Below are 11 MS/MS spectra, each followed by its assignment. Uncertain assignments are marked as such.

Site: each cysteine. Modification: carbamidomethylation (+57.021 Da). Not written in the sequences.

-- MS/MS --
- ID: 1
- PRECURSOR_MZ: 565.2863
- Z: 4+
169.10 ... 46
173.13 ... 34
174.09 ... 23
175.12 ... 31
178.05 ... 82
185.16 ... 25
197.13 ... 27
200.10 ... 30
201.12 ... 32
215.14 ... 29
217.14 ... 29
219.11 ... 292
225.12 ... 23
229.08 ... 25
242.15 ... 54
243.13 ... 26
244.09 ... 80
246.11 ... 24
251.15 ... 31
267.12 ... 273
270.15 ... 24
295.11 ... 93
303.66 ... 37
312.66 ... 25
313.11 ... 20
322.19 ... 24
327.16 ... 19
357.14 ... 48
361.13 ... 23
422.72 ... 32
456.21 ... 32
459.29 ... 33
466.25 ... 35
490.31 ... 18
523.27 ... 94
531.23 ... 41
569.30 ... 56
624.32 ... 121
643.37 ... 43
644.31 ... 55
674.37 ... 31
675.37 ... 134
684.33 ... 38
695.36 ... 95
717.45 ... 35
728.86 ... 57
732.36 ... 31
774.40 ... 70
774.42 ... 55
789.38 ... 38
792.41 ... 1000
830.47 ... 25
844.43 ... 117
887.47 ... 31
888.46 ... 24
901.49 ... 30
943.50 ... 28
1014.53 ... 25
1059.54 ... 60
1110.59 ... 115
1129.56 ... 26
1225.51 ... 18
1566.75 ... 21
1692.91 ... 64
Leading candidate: YMLETNKIDSSAIPATGPHGR (fairly high)
Assignments: 792.41 -> y8, 267.12 -> a2, 624.32 -> y6, 695.36 -> y7, 523.27 -> y5, 295.11 -> b2, 774.40 -> y8-H2O, 169.10 -> int PA, 303.66 -> y6-H2O²⁺, 466.25 -> y4, 175.12 -> y1, 215.14 -> int LE-CO, 243.13 -> int LE, 1129.56 -> precursor²⁺, 312.66 -> y6²⁺, 270.15 -> int PAT, 246.11 -> int SSA, 225.12 -> int LE-H2O, 361.13 -> int DSSA, 327.16 -> int PATG

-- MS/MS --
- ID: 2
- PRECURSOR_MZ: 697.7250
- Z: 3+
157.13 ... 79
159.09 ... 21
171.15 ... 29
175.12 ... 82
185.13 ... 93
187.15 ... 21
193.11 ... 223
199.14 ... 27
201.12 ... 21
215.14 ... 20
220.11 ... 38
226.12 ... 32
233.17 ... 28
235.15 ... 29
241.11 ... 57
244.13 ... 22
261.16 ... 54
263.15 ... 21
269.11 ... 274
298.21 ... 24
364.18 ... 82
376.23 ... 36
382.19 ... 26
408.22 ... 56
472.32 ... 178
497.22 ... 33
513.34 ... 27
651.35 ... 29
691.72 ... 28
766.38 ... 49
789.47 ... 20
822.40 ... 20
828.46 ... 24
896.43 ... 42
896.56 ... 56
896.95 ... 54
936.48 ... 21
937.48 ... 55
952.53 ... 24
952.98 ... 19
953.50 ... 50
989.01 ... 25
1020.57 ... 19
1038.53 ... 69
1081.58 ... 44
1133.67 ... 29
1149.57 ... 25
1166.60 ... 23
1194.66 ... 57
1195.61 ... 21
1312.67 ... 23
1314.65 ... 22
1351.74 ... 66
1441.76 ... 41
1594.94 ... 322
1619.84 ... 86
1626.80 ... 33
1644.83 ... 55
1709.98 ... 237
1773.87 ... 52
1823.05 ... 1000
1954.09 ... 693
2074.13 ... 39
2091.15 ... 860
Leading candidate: HMLDAQVMLRPLVDIALR (fairly high)
Assignments: 1823.05 -> y16, 2091.15 -> precursor, 1954.09 -> y17, 1594.94 -> y14, 269.11 -> b2, 1709.98 -> y15, 472.32 -> y4, 185.13 -> int IA, 1619.84 -> b14, 364.18 -> b3-H2O, 175.12 -> y1, 157.13 -> int IA-CO, 241.11 -> a2, 896.56 -> y8, 497.22 -> b4, 691.72 -> precursor-H2O³⁺, 382.19 -> b3, 298.21 -> int IAL, 1195.61 -> b10

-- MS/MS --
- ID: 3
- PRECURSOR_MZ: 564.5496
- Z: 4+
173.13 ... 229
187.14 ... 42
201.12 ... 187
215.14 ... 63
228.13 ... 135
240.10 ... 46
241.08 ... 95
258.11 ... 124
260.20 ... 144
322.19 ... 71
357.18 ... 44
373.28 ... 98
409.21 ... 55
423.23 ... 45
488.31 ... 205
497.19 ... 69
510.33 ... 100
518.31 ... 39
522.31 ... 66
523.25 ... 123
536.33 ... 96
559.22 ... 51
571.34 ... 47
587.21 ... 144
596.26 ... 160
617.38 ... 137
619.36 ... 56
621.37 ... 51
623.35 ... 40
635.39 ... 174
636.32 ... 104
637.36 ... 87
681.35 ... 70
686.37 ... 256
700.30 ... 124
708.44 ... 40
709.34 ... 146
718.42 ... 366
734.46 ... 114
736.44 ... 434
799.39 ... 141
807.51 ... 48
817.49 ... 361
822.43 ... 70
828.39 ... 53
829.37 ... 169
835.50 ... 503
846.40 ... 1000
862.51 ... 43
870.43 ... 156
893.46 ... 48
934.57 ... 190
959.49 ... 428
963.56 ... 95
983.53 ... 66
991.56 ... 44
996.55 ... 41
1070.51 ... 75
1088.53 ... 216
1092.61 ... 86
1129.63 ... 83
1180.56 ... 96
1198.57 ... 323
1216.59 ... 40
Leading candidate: IEQEQSLREPHVSVTSLFR (low)
Assignments: 322.19 -> y2, 522.31 -> y4, 215.14 -> a2, 828.39 -> b7, 623.35 -> y5

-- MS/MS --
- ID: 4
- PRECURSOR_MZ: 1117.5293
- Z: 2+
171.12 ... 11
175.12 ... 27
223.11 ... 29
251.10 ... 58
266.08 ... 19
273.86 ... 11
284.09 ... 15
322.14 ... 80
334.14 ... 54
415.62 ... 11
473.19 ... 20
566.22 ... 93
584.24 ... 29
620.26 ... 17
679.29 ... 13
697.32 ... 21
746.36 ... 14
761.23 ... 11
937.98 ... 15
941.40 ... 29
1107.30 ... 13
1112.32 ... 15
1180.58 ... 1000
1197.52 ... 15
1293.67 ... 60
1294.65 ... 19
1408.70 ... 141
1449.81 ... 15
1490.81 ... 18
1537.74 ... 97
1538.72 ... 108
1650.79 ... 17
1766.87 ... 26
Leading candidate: SYAFDIEDIPTSSEYLEVR (fairly high)
Assignments: 1180.58 -> y10, 1408.70 -> y12, 1537.74 -> y13, 566.22 -> b5-H2O, 322.14 -> b3, 1293.67 -> y11, 251.10 -> b2, 334.14 -> int AFD, 941.40 -> b8, 584.24 -> b5, 223.11 -> a2, 175.12 -> y1, 697.32 -> b6, 473.19 -> int DIED

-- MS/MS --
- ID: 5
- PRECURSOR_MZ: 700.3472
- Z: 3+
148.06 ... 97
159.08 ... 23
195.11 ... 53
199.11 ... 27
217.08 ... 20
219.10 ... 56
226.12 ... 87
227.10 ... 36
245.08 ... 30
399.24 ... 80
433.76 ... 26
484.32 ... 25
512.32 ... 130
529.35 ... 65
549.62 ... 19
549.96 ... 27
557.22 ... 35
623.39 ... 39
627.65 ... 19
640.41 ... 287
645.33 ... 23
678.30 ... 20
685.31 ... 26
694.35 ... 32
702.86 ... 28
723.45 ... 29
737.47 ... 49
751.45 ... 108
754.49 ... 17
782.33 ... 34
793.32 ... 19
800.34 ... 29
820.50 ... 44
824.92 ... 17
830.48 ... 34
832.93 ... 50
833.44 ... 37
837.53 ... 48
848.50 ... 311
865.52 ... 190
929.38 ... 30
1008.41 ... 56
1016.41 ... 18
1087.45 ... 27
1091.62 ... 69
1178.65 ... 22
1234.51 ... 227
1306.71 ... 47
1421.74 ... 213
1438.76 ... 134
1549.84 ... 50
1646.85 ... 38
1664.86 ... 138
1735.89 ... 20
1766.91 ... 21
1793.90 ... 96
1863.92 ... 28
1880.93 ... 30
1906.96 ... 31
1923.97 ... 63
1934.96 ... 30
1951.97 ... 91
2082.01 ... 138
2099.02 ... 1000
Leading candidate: RLELKPQPESQDKDESAE (high)
Assignments: 2099.02 -> precursor, 848.50 -> b7-NH3, 640.41 -> b5, 1234.51 -> y11, 1421.74 -> b12, 865.52 -> b7, 1664.86 -> b14, 512.32 -> b4, 148.06 -> y1, 1793.90 -> b15, 1951.97 -> b17, 226.12 -> int PQ, 399.24 -> b3, 1091.62 -> b9, 1923.97 -> a17, 1008.41 -> y9, 219.10 -> y2, 1549.84 -> b13, 737.47 -> b6, 837.53 -> a7, 1306.71 -> b11, 623.39 -> b5-NH3, 1646.85 -> b14-H2O, 227.10 -> int PE, 557.22 -> int PESQD, 694.35 -> precursor-H2O³⁺, 245.08 -> int DE, 1880.93 -> b16, 1863.92 -> b16-NH3, 702.86 -> b12-NH3²⁺, 199.11 -> int PE-CO, 685.31 -> int PESQDK, 484.32 -> a4, 159.08 -> int SA, 1178.65 -> b10, 217.08 -> int ES, 793.32 -> y7

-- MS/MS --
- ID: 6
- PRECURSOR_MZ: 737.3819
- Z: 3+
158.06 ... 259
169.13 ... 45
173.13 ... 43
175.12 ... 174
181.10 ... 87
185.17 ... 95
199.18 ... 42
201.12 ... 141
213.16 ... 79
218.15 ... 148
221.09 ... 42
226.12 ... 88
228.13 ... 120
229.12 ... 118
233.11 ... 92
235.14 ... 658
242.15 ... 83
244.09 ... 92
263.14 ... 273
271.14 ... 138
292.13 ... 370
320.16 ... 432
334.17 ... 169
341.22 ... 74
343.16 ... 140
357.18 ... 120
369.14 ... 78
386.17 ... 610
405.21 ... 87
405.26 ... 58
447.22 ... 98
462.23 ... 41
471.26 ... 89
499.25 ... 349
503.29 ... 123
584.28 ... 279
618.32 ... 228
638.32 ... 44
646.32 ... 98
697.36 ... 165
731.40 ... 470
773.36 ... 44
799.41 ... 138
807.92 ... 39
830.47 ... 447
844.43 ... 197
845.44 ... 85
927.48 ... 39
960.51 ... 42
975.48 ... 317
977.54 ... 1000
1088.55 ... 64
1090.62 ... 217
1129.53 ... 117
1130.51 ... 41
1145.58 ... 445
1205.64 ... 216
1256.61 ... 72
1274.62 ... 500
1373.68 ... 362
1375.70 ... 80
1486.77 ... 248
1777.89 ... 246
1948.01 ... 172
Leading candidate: VYGLYQLVEGLMFLHNDAK (high)
Assignments: 235.14 -> a2, 1274.62 -> y11, 1145.58 -> y10, 320.16 -> b3, 292.13 -> int YQ, 1373.68 -> y12, 975.48 -> y8, 584.28 -> y5, 263.14 -> b2, 1486.77 -> y13, 1777.89 -> y15, 844.43 -> y7, 1948.01 -> y17, 334.17 -> int YGL, 697.36 -> y6, 218.15 -> y2, 201.12 -> y2-NH3, 799.41 -> y14-NH3²⁺, 229.12 -> int VE, 447.22 -> y4, 185.17 -> int LV-CO, 405.21 -> int LYQ, 242.15 -> int QL, 213.16 -> int LV, 341.22 -> int QLV, 1256.61 -> y11-H2O, 1088.55 -> y9, 221.09 -> int YG, 462.23 -> int GLYQ, 807.92 -> y14²⁺

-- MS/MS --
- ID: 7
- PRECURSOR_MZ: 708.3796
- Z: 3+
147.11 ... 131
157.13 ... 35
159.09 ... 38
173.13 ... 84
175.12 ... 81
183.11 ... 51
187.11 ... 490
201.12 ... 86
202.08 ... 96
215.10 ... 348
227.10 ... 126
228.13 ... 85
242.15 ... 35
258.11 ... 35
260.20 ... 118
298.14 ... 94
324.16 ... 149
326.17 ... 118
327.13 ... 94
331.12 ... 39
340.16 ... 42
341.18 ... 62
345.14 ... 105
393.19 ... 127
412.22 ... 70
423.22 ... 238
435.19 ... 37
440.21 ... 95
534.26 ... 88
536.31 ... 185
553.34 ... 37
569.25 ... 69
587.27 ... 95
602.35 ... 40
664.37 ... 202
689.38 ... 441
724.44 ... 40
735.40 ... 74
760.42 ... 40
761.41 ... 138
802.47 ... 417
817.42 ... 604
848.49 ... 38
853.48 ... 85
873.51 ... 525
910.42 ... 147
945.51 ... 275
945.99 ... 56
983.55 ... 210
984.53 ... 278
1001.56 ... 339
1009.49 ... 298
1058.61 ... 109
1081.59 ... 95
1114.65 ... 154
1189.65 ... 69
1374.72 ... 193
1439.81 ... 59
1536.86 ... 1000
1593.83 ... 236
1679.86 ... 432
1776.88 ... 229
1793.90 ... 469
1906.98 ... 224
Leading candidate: AADSIEPPEVIQAISNEVLK (high)
Assignments: 1536.86 -> y14, 873.51 -> y8, 689.38 -> y6, 802.47 -> y7, 1001.56 -> y9, 1009.49 -> b10, 984.53 -> y9-NH3, 423.22 -> int PPEV, 983.55 -> y9-H2O, 664.37 -> int PPEVIQ, 536.31 -> int PPEVI, 1114.65 -> y10, 324.16 -> int EPP, 910.42 -> b9, 147.11 -> y1, 227.10 -> int EP, 326.17 -> int PEV, 260.20 -> y2, 345.14 -> b4, 202.08 -> int SN, 587.27 -> b6, 440.21 -> b5-H2O, 327.13 -> b4-H2O, 201.12 -> int SI, 173.13 -> int SI-CO, 569.25 -> b6-H2O, 1439.81 -> y13, 183.11 -> int SI-H2O, 602.35 -> y5, 760.42 -> y14-NH3²⁺, 331.12 -> int SNE, 258.11 -> b3, 242.15 -> int IQ

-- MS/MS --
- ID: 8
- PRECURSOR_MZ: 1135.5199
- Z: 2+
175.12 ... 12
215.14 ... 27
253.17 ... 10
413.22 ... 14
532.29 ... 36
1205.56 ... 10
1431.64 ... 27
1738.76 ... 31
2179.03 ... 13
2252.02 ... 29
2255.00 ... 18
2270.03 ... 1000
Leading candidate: LRFDCFPEAGATEELCQAR (low)
Assignments: 2270.03 -> precursor, 532.29 -> b4, 1738.76 -> y15, 1431.64 -> y13, 175.12 -> y1, 253.17 -> b2-NH3, 1205.56 -> y11

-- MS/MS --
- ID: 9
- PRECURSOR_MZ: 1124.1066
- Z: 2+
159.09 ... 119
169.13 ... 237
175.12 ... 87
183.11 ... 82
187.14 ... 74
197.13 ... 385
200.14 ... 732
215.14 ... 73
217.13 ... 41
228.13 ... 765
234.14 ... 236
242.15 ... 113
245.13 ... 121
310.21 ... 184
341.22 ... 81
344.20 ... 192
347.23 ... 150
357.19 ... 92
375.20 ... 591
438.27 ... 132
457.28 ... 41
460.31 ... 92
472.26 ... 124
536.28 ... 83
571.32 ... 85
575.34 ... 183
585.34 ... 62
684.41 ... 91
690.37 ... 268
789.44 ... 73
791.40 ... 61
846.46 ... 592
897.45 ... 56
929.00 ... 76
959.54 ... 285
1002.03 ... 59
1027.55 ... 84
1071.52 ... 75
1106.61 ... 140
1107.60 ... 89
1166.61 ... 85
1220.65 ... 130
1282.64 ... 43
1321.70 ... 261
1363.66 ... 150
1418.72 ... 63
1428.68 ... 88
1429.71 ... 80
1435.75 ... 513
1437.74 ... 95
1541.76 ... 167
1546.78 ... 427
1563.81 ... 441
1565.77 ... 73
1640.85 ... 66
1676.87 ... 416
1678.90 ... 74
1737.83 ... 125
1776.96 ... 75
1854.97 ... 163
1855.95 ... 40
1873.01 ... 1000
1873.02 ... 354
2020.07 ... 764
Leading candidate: NIFPVIQNTNFLGVDDLLSK (high)
Assignments: 1873.01 -> y17, 228.13 -> b2, 2020.07 -> y18, 200.14 -> a2, 846.46 -> y8, 375.20 -> b3, 1435.75 -> y13, 1563.81 -> y14, 1546.78 -> y14-NH3, 1676.87 -> y15, 197.13 -> int PV, 959.54 -> y9, 690.37 -> y6, 1321.70 -> y12, 169.13 -> int PV-CO, 234.14 -> y2, 344.20 -> int FPV, 310.21 -> int PVI, 575.34 -> y5, 1854.97 -> y17-H2O, 347.23 -> y3, 1106.61 -> y10, 438.27 -> int PVIQ, 1220.65 -> y11, 472.26 -> b4, 245.13 -> int FP, 242.15 -> int IQ, 460.31 -> y4, 357.19 -> b3-H2O, 684.41 -> b6, 571.32 -> b5, 1027.55 -> b9, 341.22 -> int VIQ, 789.44 -> y7, 1418.72 -> y13-NH3, 1002.03 -> y18-NH3²⁺, 217.13 -> int FP-CO, 457.28 -> int IFPV

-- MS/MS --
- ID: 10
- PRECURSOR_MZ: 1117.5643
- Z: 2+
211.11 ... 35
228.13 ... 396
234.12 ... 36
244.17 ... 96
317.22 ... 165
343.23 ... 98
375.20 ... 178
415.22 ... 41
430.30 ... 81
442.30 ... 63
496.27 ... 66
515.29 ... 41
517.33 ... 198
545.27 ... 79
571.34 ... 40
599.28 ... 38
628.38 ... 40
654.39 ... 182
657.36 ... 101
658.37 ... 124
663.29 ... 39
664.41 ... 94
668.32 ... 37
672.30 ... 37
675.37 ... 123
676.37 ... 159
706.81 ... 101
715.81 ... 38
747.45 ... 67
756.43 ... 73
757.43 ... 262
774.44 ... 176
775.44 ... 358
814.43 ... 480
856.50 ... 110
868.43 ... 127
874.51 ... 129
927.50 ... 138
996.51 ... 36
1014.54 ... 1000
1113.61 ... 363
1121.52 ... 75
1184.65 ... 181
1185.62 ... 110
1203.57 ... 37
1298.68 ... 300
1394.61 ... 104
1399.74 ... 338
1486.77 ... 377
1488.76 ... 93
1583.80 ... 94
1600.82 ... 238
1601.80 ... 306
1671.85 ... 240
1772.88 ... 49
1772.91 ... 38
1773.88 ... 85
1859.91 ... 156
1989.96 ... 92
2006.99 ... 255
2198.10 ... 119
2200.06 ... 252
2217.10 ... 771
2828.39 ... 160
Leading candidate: LNFSTANSTNAVSICHSLGLK (high)
Assignments: 1014.54 -> y9, 814.43 -> y7, 228.13 -> b2, 1486.77 -> y14, 1113.61 -> y10, 1399.74 -> y13, 1298.68 -> y12, 2006.99 -> y19, 1671.85 -> y16, 1600.82 -> y15, 517.33 -> y5, 654.39 -> y6, 1184.65 -> y11, 375.20 -> b3, 317.22 -> y3, 1859.91 -> y18, 927.50 -> y8, 1583.80 -> y15-NH3, 1989.96 -> y19-NH3, 430.30 -> y4, 545.27 -> b5-H2O, 1121.52 -> b11, 1772.91 -> y17, 1203.57 -> b12-NH3, 211.11 -> b2-NH3

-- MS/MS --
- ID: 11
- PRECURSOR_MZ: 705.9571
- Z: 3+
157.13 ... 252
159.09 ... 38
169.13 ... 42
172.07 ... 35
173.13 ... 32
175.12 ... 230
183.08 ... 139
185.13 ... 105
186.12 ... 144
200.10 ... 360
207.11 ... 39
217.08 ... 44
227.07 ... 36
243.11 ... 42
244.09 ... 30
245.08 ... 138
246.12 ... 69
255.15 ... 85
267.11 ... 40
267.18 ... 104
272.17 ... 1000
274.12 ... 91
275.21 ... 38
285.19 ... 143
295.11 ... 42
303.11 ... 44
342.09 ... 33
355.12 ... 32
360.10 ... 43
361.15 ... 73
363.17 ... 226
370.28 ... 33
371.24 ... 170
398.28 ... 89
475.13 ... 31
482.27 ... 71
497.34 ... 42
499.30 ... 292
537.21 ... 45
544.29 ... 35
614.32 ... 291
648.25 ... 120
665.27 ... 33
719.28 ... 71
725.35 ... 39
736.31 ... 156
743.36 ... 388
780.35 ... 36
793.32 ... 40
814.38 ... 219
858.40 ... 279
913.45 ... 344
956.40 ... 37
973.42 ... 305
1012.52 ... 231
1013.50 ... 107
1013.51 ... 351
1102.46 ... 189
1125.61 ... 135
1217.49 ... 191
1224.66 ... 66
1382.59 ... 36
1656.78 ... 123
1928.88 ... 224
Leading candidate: AQYMGNAYDEDDEDQVPR (high)
Assignments: 272.17 -> y2, 743.36 -> y6, 200.10 -> b2, 973.42 -> y8, 499.30 -> y4, 614.32 -> y5, 858.40 -> y7, 175.12 -> y1, 363.17 -> b3, 1217.49 -> y10, 1102.46 -> y9, 371.24 -> y3, 736.31 -> b7, 186.12 -> y3²⁺, 183.08 -> b2-NH3, 245.08 -> int DE, 648.25 -> b6-NH3, 255.15 -> y2-NH3, 482.27 -> y4-NH3, 719.28 -> b7-NH3, 303.11 -> int MGN, 217.08 -> int DE-CO, 360.10 -> int DED, 243.11 -> int GNA, 295.11 -> int YM, 267.11 -> int YM-CO, 725.35 -> y6-H2O, 956.40 -> y8-NH3, 227.07 -> int DE-H2O, 172.07 -> int GN, 665.27 -> b6, 342.09 -> int DED-H2O, 475.13 -> int DEDD, 244.09 -> int DQ

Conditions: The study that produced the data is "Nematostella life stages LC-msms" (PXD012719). The sample analysed here came from Nematostella vectensis. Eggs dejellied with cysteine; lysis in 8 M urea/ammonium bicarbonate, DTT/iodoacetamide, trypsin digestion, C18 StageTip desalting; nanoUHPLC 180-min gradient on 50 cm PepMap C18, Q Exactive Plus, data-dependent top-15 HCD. The peptides result from digestion with trypsin. Multiply charged fragments may be listed at their singly charged m/z, since the data were charge-deconvoluted.